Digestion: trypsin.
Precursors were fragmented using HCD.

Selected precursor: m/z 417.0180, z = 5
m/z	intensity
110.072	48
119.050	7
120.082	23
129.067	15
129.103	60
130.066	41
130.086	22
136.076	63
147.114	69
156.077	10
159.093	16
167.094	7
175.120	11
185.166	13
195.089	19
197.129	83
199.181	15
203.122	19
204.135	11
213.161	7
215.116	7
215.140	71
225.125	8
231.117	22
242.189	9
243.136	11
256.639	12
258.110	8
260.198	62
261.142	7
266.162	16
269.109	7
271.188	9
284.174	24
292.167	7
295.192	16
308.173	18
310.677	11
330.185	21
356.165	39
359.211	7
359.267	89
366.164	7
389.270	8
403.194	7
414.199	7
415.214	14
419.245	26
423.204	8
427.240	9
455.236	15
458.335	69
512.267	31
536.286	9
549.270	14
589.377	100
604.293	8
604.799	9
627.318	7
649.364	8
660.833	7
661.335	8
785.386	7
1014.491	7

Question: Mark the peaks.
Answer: y1+ +K at 147.114; y2+ +H at 284.174; y3+ +M at 415.214; y4+ +P at 512.267; y4++ at 256.639; y6+ +WS at 785.386; y10++ at 604.293; y10+++ at 403.194; y11++ +L at 660.833; b2+ +YK at 292.167; b4+ +QE at 549.270; y1-H2O+ at 129.103; y1-NH3+ at 130.086; y2-H2O+ at 266.162; internal LGH at 308.173; internal PMH at 366.164; internal GHLD at 423.204; H immonium at 110.072; Y immonium at 136.076; W immonium at 159.093; y10++ isotope at 604.799; y11++ isotope at 661.335

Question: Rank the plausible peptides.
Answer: {"YKQEVLLGHLDWSPMHK": "firm, 99%"}

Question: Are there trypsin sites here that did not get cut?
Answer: The peptide has 1, after K2.